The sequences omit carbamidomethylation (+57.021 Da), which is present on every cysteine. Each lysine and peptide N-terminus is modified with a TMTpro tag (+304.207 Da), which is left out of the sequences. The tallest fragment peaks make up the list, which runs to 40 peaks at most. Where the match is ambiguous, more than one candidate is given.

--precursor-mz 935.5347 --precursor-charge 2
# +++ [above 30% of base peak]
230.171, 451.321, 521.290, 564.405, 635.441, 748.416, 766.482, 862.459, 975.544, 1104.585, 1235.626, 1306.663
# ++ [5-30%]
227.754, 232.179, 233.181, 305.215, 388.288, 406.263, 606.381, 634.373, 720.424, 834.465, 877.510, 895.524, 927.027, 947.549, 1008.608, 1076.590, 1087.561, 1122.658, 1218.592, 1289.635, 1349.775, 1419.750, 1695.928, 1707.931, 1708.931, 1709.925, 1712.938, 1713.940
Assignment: TDLNNLEMAIK
ID confidence: 99%
Formula: C69[13C]14H142N16[15N]4O25S
Calculated mass: 1869.0527 Da
Precursor mass error: +1.2 ppm
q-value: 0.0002
Protein's organism: Homo sapiens
Interpreted peaks: [(451.321, "y1"), (564.405, "y2"), (635.441, "y3"), (766.482, "y4"), (895.524, "y5"), (1008.608, "y6"), (1122.658, "y7"), (1349.775, "y9"), (406.263, "b1"), (521.290, "b2"), (634.373, "b3"), (748.416, "b4"), (862.459, "b5"), (975.544, "b6"), (1104.585, "b7"), (1235.626, "b8"), (1306.663, "b9"), (1419.750, "b10"), (877.510, "y5-H2O"), (1087.561, "b7-NH3"), (1218.592, "b8-NH3"), (1289.635, "b9-NH3"), (606.381, "a3"), (720.424, "a4"), (834.465, "a5"), (947.549, "a6"), (1076.590, "a7"), (927.027, "prec-NH3++"), (305.215, "cleaved tag")]

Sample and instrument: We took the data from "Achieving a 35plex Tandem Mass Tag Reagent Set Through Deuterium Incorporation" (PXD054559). The biological material was derived from Homo sapiens. Recorded for this sample: material: cells. Enzyme: trypsin. Peptides were fragmented with HCD.